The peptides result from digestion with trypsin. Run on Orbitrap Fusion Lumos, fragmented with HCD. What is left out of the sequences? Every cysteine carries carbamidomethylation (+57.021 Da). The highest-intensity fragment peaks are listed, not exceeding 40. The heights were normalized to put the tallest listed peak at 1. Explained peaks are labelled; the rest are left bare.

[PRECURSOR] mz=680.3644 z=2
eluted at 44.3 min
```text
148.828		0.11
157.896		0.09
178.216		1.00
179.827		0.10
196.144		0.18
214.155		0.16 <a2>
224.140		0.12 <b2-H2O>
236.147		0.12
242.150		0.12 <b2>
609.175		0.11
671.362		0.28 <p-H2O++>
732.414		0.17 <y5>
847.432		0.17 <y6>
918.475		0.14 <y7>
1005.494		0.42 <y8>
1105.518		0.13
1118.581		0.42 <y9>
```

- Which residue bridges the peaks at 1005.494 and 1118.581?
  Observed 113.087, residue mass 113.084, matched to leucine or isoleucine (L/I).

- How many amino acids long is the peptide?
  11 residues long.

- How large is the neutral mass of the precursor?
  It comes to 1358.714 Da, via (m/z − 1.00728) × 2.

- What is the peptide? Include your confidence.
  QILSADDK[+114.0429]TVR
Confidence in the match: 99%

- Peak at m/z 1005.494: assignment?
  The identity of the m/z 1005.494 peak is y8: the last 8 residues (SADDKTVR), charge 1+.